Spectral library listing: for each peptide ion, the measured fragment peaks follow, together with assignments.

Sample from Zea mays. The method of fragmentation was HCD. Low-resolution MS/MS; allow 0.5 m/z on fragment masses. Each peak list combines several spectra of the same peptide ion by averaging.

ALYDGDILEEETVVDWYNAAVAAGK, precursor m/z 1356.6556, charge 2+
1165.67;100% = y11
346.23;92% = y4
1264.72;91% = y12
701.50;83% = y8
1265.74;78% = y12+i
136.01;78% = imm Y
516.38;74% = y6
635.33;74% = b6
1050.66;69% = y10
864.55;68% = y9
275.21;67% = y3
748.40;63% = b7
445.32;60% = y5
451.32;60%
617.39;49% = b6-H2O
587.50;47% = y7
1051.67;45% = y10+i
702.48;42% = y8+i
204.15;40% = y2
1363.87;39% = y13
129.31;38%
720.45;38% = a7
472.27;37%
861.57;34% = b8
1464.95;33% = y14
471.28;33%
1166.60;32% = y11+i
865.67;31% = y9+i
703.45;31%
565.43;31%
721.47;31%
1593.95;30% = y15
585.49;30%
279.20;30%
185.19;30% = b2
564.35;28%
357.14;28%
749.46;28% = b7+i
1465.84;27% = y14+i
636.33;27% = b6+i
147.17;27% = y1
588.46;26%
463.40;26% = b4
557.39;26%
730.45;26% = b7-H2O
1364.78;26% = y13+i
286.16;26%
600.27;26%
468.33;25%
518.30;25%
313.26;24%
356.16;24%
288.23;24%
519.36;24%
520.38;23%
804.46;23%
605.47;23%
342.23;23%
159.13;23% = imm W
677.42;23%
590.36;23%
213.28;23%
528.32;22%
1594.89;22% = y15+i
Estimated confidence: 99%

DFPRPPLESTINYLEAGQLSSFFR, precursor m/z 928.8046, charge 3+
1012.44;100% = y9
941.34;88% = y8
565.37;87%
643.29;71% = y5
169.02;70%
136.17;69% = imm Y
1141.49;68% = y10
175.10;64% = y1
942.39;58% = y8+i
263.09;56% = b2
226.06;49%
120.16;47% = imm F
233.16;46%
799.42;45%
187.06;45%
1013.36;44% = y9+i
197.23;44%
919.51;42%
516.19;41% = b4
1142.56;41% = y10+i
943.76;40%
926.58;38%
553.26;38%
684.53;37% = b12²⁺
766.41;36%
920.58;36%
556.29;36% = y4
615.24;35%
123.08;34%
543.73;34%
727.00;34%
644.33;33% = y5+i
210.99;33%
1143.56;33%
659.38;33%
261.02;33%
277.21;33%
1129.60;33%
185.10;32%
369.23;32%
924.26;32%
183.19;32%
358.08;32%
756.37;31% = y6
129.20;31%
1130.54;31%
199.17;31%
767.54;31%
360.05;31% = b3
1255.51;30%
1225.60;30%
618.42;30%
541.21;30%
921.47;29%
613.47;29%
1531.80;29% = y13
147.05;29%
728.24;29%
830.55;29%
243.15;29%
244.09;29%
249.08;29%
527.19;28%
642.24;28%
Estimated confidence: 99%